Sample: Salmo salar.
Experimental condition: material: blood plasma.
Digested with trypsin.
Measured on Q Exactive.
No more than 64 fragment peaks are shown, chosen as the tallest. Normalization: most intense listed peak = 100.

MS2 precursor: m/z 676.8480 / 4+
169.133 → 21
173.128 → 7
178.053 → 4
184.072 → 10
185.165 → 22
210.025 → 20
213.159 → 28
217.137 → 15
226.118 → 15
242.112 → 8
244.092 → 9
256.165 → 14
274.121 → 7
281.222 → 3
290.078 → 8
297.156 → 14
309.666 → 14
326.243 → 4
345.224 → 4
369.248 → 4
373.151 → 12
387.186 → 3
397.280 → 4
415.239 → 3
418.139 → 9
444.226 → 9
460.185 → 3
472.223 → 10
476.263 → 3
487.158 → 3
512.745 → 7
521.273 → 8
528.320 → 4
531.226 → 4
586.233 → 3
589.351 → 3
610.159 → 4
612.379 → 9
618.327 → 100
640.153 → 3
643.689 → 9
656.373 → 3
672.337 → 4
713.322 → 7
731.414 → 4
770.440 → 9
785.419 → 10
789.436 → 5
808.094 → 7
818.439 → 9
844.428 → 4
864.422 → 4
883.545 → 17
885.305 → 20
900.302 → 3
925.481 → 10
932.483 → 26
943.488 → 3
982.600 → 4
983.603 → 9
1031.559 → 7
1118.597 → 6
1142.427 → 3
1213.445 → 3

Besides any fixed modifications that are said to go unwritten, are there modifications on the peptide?
Yes, it has carbamidomethylation on C12.

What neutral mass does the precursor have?
2703.363 Da, obtained as 4 × (m/z − 1.00728).

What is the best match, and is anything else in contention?
VLIAMQEASLLC[+57.0215]EQSVNSLPGSMVK
ID confidence: 0.99

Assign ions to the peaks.
a2	185.165
b2	213.159
int PGS	242.112
int LC[+57.0215]	274.121
int C[+57.0215]E	290.078
y6 2+	309.666
b3	326.243
int PGSM	373.151
b4	397.280
int C[+57.0215]EQ	418.139
int IAMQ	444.226
int AMQE	460.185
int PGSMV	472.223
y5	521.273
b5	528.320
y6	618.327
b6	656.373
p-H2O 4+	672.337
y7	731.414
b7	785.419
y8	818.439
b9-H2O	925.481
y9	932.483
b9	943.488
y10	1031.559

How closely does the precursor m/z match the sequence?
We calculate m/z 676.8484, so the error is -0.6 ppm.

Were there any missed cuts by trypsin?
Missed sites: 0.